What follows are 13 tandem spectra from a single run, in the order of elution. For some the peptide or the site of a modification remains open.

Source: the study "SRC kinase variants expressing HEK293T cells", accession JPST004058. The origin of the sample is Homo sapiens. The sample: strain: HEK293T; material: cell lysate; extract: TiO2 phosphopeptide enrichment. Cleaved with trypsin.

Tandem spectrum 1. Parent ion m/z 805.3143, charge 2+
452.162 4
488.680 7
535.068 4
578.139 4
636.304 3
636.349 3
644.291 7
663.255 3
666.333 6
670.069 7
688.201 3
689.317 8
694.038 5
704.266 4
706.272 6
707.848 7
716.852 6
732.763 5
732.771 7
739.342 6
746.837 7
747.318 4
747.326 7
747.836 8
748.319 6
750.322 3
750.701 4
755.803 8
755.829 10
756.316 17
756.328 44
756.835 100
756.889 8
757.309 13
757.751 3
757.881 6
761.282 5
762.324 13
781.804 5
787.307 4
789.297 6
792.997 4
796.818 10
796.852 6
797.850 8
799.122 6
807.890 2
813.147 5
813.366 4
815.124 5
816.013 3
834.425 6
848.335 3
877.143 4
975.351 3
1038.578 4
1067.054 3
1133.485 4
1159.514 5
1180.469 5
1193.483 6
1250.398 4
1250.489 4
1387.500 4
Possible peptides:
1. GRAS(ph)PGGVSTSSS(ph)DGK (confidence 45%)
2. GRAS(ph)PGGVSTSS(ph)SDGK (confidence 15%)
3. GRAS(ph)PGGVSTS(ph)SSDGK (confidence 10%)
4. GRAS(ph)PGGVS(ph)TSSSDGK (confidence 10%)
The site of the modification is ambiguous.
Fragment annotation (first sequence): y7+ (761.282), b4+ (452.162), b7+ (663.255), b8+ (762.324), y8-H3PO4+ (750.322), b13-H3PO4+ (1193.483), precursor-H3PO4++ (756.328), precursor-NH3++ (796.818)

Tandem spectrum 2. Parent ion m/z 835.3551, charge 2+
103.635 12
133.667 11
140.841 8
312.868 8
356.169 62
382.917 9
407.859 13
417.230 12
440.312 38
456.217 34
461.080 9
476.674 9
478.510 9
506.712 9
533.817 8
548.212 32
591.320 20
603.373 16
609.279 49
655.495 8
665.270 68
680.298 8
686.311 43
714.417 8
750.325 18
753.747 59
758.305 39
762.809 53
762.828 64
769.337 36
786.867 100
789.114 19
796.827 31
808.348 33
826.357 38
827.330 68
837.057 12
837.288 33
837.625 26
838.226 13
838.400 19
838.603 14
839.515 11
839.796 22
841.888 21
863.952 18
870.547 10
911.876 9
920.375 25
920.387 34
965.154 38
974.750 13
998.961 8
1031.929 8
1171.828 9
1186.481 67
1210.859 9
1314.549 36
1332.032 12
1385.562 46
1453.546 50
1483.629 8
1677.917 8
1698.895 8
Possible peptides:
1. FHAQHEGESVSY(ph)AK (confidence 90%)
Fragment annotation: y4+ (548.212), y8+ (920.375), y10+ (1186.481), y11+ (1314.549), y12+ (1385.562), b3+ (356.169), b6+ (750.325), precursor-H2O++ (826.357)

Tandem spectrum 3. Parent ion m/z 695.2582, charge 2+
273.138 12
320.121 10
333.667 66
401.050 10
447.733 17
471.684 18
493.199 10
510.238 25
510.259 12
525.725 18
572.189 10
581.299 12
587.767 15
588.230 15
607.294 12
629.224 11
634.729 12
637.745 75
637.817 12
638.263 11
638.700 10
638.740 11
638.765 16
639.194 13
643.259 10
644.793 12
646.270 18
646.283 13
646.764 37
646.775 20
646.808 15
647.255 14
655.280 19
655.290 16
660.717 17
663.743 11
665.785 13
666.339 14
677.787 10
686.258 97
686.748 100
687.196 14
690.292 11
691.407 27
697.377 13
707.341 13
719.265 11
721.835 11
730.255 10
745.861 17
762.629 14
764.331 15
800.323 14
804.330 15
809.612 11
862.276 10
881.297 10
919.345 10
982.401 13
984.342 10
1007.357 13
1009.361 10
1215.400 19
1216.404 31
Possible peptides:
1. DSYY(ph)DRGYDR (confidence 75%)
2. DSY(ph)YDRGYDR (confidence 10%)
The site of the modification is ambiguous.
Fragment annotation (first sequence): y4+ (510.238), y5+ (666.339), y5++ (333.667), y9++ (637.745), b9+ (1215.400), y4-NH3+ (493.199), y6-NH3+ (764.331), y7-NH3+ (1007.357), y9-NH3++ (629.224), b6-H2O+ (862.276), precursor-H3PO4++ (646.270), precursor-H2O++ (686.258), precursor-NH3++ (686.748), internal Y(ph)DRG (572.189), precursor-H3PO4++ M+1 (646.775)

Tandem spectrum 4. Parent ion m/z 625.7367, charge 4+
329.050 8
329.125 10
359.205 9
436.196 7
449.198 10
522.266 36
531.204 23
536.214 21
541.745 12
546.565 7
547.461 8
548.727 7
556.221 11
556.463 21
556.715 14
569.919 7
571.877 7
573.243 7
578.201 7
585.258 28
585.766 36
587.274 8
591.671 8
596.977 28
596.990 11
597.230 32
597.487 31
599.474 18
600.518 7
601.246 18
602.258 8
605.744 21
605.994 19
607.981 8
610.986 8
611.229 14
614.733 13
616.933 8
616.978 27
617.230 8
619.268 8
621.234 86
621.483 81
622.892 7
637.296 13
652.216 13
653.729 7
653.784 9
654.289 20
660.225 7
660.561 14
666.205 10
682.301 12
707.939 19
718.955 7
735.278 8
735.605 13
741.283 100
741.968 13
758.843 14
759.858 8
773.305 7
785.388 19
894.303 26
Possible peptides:
1. DYTY(ph)RDY(ph)GHSSSRDDYPSR (confidence 45%)
2. DY(ph)TYRDY(ph)GHSSSRDDYPSR (confidence 35%)
3. DY(ph)TY(ph)RDYGHSSSRDDYPSR (confidence 15%)
The site of the modification is ambiguous.
Fragment annotation (first sequence): y3+ (359.205), y4+ (522.266), y5+ (637.296), y9++ (541.745), y10++ (585.258), y11++ (653.784), y11+++ (436.196), y12++ (682.301), y13+++ (536.214), y17+++ (741.283), y18++++ (596.977), b6+ (894.303), b9++ (666.205), b15+++ (660.225), precursor-H3PO4++++ (601.246), precursor-H2O++++ (621.234), precursor-NH3++++ (621.483), y18++++ M+1 (597.230), b15+++ M+1 (660.561)

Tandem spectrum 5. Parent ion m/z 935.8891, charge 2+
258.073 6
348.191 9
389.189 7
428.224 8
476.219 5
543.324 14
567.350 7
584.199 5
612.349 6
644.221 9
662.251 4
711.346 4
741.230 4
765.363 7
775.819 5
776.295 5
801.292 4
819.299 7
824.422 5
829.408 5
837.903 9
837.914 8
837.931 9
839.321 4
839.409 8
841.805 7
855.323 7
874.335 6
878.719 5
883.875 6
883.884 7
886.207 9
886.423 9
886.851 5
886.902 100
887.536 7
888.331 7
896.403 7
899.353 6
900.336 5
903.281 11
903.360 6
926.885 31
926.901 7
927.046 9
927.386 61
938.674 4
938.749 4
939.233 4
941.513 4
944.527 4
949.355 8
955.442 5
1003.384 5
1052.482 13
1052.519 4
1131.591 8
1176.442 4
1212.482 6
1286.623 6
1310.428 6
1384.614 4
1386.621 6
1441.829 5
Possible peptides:
1. RYS(ph)SSGTPSSAS(ph)PALSR (confidence 50%)
2. RY(ph)SSSGTPSSAS(ph)PALSR (confidence 30%)
3. RYSS(ph)SGTPSSAS(ph)PALSR (confidence 5%)
The site of the modification is ambiguous.
Fragment annotation (first sequence): y5+ (543.324), y9+ (955.442), y10+ (1052.482), y14+ (1384.614), y15++ (776.295), b7+ (819.299), b9+ (1003.384), y6-H3PO4+ (612.349), y14-H3PO4+ (1286.623), b3-H3PO4+ (389.189), b4-H3PO4+ (476.219), b7-H2O+ (801.292), b12-H2O+ (1310.428), precursor-H3PO4++ (886.902), precursor-H2O++ (926.885), precursor-NH3++ (927.386)

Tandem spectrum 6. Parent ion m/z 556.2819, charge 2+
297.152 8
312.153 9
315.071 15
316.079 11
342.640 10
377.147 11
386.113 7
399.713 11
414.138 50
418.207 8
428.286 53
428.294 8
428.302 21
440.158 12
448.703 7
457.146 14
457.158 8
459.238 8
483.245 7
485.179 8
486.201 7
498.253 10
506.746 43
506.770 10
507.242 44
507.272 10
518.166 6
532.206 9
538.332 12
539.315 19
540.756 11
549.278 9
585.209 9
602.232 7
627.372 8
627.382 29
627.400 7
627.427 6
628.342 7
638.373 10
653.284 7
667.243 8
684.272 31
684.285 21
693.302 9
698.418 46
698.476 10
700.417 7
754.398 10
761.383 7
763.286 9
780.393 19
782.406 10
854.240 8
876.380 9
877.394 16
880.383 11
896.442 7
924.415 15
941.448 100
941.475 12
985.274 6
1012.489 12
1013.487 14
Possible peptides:
1. VAY(ph)AAQPALK (confidence 99%)
Fragment annotation: y4+ (428.286), y6+ (627.382), y7+ (698.418), y8+ (941.448), y9+ (1012.489), y9++ (506.746), b3+ (414.138), b4+ (485.179), b6+ (684.272), y5-NH3+ (539.315), y8-NH3+ (924.415), b6-NH3+ (667.243), internal AY(ph) (315.071), internal AY(ph)A (386.113), internal AY(ph)AA (457.146), y9+ M+1 (1013.487)

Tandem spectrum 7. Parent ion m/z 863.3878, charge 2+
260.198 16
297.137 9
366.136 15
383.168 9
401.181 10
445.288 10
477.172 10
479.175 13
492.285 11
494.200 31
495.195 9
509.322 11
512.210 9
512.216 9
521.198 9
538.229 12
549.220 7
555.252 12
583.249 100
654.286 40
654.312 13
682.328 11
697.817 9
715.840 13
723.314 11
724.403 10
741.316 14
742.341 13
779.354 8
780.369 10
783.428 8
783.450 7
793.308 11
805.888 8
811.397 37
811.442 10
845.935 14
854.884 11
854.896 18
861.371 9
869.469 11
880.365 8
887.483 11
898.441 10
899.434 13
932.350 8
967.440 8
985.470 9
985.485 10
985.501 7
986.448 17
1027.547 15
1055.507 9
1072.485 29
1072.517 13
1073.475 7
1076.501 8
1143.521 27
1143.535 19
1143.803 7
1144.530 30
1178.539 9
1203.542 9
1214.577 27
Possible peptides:
1. (pyro)-QGQSQAASSSSVTS(ph)PIK (confidence 75%)
2. (pyro)-QGQSQAASSSSVT(ph)SPIK (confidence 10%)
3. (pyro)-QGQSQAASSSS(ph)VTSPIK (confidence 5%)
The site of the modification is ambiguous.
Fragment annotation (first sequence): y2+ (260.198), y7+ (811.397), y8+ (898.441), y9+ (985.470), y10+ (1072.485), y11+ (1143.535), y12+ (1214.577), y15++ (779.354), b5+ (512.210), b6+ (583.249), b7+ (654.286), b8+ (741.316), y9-H3PO4+ (887.483), y9-H2O+ (967.440), b4-H2O+ (366.136), b5-H2O+ (494.200), b8-H2O+ (723.314), a6+ (555.252), precursor-NH3++ (854.884), internal GQSQ (401.181)

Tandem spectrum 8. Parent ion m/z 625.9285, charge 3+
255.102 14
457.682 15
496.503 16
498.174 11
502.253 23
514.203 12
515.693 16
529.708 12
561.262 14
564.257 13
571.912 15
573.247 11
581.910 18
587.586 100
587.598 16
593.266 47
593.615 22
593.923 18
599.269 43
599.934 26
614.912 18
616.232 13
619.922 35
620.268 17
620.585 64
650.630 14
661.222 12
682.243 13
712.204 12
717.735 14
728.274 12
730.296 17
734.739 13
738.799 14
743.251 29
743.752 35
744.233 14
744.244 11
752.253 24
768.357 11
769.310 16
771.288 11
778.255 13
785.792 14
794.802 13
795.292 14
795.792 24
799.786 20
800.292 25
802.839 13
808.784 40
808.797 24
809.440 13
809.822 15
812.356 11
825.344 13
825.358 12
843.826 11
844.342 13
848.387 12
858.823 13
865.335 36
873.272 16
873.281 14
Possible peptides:
1. DRENY(ph)DRGY(ph)SSLLK (confidence 85%)
Fragment annotation: y8++ (502.253), y13+++ (587.586), b6+ (873.281), b11++ (752.253), b12++ (808.797), b13++ (865.335), b11-H2O++ (743.251), b12-H2O++ (799.786), precursor-H3PO4+++ (593.266), precursor-H2O+++ (619.922), b11-H2O++ M+1 (743.752), b12-H2O++ M+1 (800.292)

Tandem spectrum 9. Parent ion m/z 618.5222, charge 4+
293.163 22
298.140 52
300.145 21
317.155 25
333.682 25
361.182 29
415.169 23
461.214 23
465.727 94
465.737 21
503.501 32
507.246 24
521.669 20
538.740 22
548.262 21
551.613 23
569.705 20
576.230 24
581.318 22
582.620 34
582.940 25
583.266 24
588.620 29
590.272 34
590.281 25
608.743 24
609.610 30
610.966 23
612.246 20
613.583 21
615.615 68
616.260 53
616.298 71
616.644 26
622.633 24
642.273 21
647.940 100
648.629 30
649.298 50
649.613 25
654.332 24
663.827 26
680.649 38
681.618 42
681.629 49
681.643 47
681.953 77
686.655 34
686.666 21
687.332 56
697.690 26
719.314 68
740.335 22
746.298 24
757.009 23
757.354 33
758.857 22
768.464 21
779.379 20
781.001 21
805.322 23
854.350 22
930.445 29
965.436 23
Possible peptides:
1. DS(ph)LITPHVSRSST(ph)PRESPC(cam)GK (confidence 15%)
2. DSLITPHVS(ph)RSST(ph)PRESPC(cam)GK (confidence 10%)
3. DSLIT(ph)PHVSRSST(ph)PRESPC(cam)GK (confidence 10%)
4. DSLITPHVSRS(ph)ST(ph)PRESPC(cam)GK (confidence 5%)
The site of the modification is ambiguous.
Fragment annotation (first sequence): y4+ (461.214), y8+ (930.445), y8++ (465.727), y9-H3PO4++ (507.246), b3-H3PO4+ (298.140)

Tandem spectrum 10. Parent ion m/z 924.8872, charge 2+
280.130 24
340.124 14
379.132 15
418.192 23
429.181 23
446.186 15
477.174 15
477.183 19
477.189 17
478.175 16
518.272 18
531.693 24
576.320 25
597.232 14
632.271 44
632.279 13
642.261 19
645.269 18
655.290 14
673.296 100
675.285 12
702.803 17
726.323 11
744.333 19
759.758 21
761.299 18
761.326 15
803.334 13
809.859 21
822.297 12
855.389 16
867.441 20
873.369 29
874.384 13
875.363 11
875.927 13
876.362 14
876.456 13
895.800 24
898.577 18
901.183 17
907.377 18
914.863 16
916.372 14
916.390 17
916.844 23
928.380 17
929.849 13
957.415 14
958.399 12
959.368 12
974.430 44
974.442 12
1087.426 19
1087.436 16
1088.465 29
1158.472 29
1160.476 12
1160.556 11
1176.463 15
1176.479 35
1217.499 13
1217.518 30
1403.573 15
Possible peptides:
1. TESQWENTEAPVSY(ph)K (confidence 99%)
Fragment annotation: y3+ (477.174), y5+ (673.296), y6+ (744.333), y7+ (873.369), y8+ (974.430), y9+ (1088.465), y10+ (1217.499), y11+ (1403.573), y13++ (809.859), b4+ (446.186), b5+ (632.271), b6+ (761.299), b7+ (875.363), b10+ (1176.479), y5-H2O+ (655.290), y6-H2O+ (726.323), y8-NH3+ (957.415), b8-H2O+ (958.399), b8-NH3+ (959.368), b9-H2O+ (1087.436), b10-H2O+ (1158.472), a4+ (418.192), precursor-NH3++ (916.372)

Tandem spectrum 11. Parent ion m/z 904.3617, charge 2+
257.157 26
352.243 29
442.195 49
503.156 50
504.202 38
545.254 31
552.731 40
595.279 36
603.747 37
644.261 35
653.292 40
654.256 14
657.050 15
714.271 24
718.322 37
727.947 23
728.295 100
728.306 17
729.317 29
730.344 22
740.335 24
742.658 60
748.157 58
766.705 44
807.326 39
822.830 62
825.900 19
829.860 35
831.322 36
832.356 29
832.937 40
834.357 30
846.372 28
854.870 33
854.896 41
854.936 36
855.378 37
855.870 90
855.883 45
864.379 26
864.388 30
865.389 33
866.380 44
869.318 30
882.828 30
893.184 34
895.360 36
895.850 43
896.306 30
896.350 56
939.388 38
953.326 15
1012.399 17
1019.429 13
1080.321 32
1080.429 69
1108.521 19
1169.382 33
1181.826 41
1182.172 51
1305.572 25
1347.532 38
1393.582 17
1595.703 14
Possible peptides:
1. YATS(ph)PKPNNSY(ph)MFK (confidence 75%)
2. YAT(ph)SPKPNNSY(ph)MFK (confidence 5%)
The site of the modification is ambiguous.
Fragment annotation (first sequence): y6+ (869.318), y8+ (1080.429), y10+ (1305.572), y10++ (653.292), y13++ (822.830), b4+ (503.156), b6+ (728.306), b8+ (939.388), b13++ (831.322), precursor-H3PO4++ (855.378), precursor-H2O++ (895.360), precursor-NH3++ (895.850), precursor-H3PO4++ M+1 (855.883), precursor-NH3++ M+1 (896.350)

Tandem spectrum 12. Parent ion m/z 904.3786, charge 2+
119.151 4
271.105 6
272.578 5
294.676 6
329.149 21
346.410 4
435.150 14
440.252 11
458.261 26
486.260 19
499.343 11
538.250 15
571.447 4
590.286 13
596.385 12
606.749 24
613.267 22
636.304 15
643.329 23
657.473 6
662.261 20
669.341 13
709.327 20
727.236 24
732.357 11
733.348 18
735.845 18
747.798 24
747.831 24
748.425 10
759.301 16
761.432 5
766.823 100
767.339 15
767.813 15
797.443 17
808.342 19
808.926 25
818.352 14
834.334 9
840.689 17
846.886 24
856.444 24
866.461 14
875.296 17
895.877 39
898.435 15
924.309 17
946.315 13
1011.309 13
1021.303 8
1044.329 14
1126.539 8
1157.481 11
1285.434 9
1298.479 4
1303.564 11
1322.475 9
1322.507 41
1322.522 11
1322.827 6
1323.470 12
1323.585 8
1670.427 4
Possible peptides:
1. SSTPLPTIS(ph)SS(ph)AENTR (confidence 35%)
2. SSTPLPTISS(ph)S(ph)AENTR (confidence 20%)
3. SSTPLPTIS(ph)S(ph)SAENTR (confidence 15%)
4. SSTPLPTISSS(ph)AENT(ph)R (confidence 5%)
The site of the modification is ambiguous.
Fragment annotation (first sequence): y5+ (590.286), y8+ (1011.309), y11+ (1322.507), y13++ (766.823), b5+ (486.260), b8+ (797.443), y14-H2O++ (808.342), b9-H3PO4+ (866.461), a5+ (458.261), precursor-NH3++ (895.877)

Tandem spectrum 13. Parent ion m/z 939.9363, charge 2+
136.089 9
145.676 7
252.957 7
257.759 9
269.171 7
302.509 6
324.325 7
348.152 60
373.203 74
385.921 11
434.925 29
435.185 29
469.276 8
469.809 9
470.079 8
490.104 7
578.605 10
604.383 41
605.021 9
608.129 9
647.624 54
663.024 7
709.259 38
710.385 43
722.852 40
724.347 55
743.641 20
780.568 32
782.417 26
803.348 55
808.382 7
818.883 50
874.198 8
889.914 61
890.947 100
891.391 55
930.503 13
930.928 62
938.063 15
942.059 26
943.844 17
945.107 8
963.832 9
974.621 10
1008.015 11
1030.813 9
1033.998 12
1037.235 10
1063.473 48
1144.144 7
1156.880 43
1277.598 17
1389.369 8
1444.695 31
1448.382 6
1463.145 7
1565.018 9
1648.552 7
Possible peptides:
1. SFEAPATINS(ph)ASLHPEK (confidence 30%)
2. SFEAPAT(ph)INSASLHPEK (confidence 25%)
The site of the modification is ambiguous.
Fragment annotation (first sequence): y3+ (373.203), y6+ (710.385), y13+ (1444.695), y13++ (722.852), b4+ (435.185), precursor-H3PO4++ (890.947), precursor-H2O++ (930.928)